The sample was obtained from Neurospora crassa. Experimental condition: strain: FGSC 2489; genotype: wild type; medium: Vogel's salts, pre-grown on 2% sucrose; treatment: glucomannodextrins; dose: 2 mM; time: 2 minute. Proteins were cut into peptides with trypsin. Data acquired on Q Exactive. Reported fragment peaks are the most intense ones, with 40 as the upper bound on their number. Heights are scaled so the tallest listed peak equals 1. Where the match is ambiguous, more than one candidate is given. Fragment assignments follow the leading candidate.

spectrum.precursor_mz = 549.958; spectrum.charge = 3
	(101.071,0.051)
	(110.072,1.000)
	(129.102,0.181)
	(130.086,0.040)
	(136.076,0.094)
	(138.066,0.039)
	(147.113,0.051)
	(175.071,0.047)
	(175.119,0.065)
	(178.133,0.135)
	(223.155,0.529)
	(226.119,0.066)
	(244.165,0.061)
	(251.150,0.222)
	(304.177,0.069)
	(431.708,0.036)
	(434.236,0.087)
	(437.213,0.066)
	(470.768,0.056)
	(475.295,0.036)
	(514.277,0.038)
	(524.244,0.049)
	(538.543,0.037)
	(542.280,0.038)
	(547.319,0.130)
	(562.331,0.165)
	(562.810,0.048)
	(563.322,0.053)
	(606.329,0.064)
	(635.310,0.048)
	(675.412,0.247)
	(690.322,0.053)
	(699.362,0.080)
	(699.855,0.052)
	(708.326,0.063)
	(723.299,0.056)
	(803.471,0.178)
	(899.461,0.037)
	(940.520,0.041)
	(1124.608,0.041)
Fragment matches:
y1: 147.11
y4: 475.30
y5: 562.33
y6: 675.41
y7: 803.47
y8: 940.52
y8^2: 470.77
y9^2: 514.28
y10: 1124.61
y10^2: 562.81
y11^2: 606.33
y13^2: 699.36
b2: 251.15
b4: 437.21
b5: 524.24
b7: 708.33
y1-H2O: 129.10
y1-NH3: 130.09
b3-H2O: 304.18
b7-H2O: 690.32
a2: 223.16
immonium Q: 101.07
immonium H: 110.07
Proposed sequence: HIADSPSHQLSATRK [near certain, 99%]
PTMs: none; Elemental formula: C69H114N24O23; Calculated mass: 1646.8489 Da; Intensity explained: 76%; Backbone bonds with an ion: 10 of 14; Taxon: Neurospora crassa; Observed mass: 1646.852 Da; Stretches of unproven order: H1-I2, A3-D4, A12-R14